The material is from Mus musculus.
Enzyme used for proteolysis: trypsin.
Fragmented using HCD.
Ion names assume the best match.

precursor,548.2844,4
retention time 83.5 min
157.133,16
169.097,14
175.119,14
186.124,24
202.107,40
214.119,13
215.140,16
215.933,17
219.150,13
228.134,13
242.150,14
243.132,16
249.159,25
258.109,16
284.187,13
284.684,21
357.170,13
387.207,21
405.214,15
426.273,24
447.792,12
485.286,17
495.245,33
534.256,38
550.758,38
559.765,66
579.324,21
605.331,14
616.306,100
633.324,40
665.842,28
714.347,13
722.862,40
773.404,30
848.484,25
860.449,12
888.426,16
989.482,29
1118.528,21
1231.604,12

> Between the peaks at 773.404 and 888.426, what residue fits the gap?
The two peaks differ by 115.022; this matches aspartate (D), residue mass 115.027.

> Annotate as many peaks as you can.
579.324 (y(4)); 773.404 (y(6)); 387.207 (y(6)^2+); 888.426 (y(7)); 989.482 (y(8)); 495.245 (y(8)^2+); 1118.528 (y(9)); 559.765 (y(9)^2+); 1231.604 (y(10)); 616.306 (y(10)^2+); 665.842 (y(11)^2+); 722.862 (y(12)^2+); 405.214 (b(3)); 534.256 (b(4)); 633.324 (b(5)); 860.449 (b(7)); 550.758 (y(9)-18^2+); 714.347 (y(12)-17^2+); 249.159 (a(2)); 605.331 (a(5)); 186.124 (int(NV-28)); 214.119 (int(NV)); 215.140 (int(LE-28)); 228.134 (int(IN)); 242.150 (int(LQ)); 243.132 (int(LE)); 258.109 (int(QE)); 426.273 (int(VINV))

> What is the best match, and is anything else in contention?
YLQEVINVLETDGHFREK
Confidence in the match: 0.99
Next best: none close

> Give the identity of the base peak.
m/z 616.306, ion y(10)^2+, the last 10 residues (LETDGHFREK), charge 2+.

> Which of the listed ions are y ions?
y4, y6, y7, y8, y9, y10, y11 and y12.

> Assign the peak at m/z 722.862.
m/z 722.862 is assigned as y(12)^2+, that is, the last 12 residues (NVLETDGHFREK), charge 2+.